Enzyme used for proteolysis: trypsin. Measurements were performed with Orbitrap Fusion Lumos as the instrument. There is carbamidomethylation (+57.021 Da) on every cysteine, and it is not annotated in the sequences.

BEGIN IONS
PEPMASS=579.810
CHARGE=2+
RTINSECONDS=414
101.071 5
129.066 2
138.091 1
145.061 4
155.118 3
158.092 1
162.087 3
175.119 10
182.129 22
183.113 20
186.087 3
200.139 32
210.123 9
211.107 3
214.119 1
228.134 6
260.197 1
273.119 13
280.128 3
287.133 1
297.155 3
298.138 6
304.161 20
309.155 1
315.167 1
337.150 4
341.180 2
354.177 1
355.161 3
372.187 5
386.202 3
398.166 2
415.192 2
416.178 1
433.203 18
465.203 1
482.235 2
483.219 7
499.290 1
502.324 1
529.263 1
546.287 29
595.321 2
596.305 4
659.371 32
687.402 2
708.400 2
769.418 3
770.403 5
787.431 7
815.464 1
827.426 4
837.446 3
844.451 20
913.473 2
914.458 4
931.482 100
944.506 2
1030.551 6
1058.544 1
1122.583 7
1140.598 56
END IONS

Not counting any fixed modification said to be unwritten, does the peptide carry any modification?
No, nothing to report.

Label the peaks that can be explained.
y1 (175.119); y2 (304.161); y3 (433.203); y4 (546.287); y5 (659.371); y6 (787.431); y7 (844.451); y8 (931.482); y9 (1030.551); b2 (228.134); b3 (315.167); b4 (372.187); y1-NH3 (158.092); y2-NH3 (287.133); y3-H2O (415.192); y3-NH3 (416.178); y4-NH3 (529.263); y6-H2O (769.418); y6-NH3 (770.403); y7-NH3 (827.426); y8-H2O (913.473); y8-NH3 (914.458); b2-H2O (210.123); b2-NH3 (211.107); b3-H2O (297.155); b3-NH3 (298.138); b4-H2O (354.177); b4-NH3 (355.161); b5-H2O (482.235); b5-NH3 (483.219); b6-H2O (595.321); b6-NH3 (596.305); b7-H2O (708.400); b8-H2O (837.446); a1 (101.071); a2 (200.139); int(SG) (145.061); int(GQ) (186.087); int(SGQ) (273.119); int(SGQL) (386.202)

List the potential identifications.
#1 QVSGQLLEER: 99%

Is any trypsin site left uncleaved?
None.

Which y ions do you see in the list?
y1, y2, y3, y4, y5, y6, y7, y8 and y9.

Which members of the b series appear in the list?
b2, b3 and b4.

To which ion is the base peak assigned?
The peak at m/z 931.482 comes from y8, that is, the last 8 residues (SGQLLEER), charge 1+.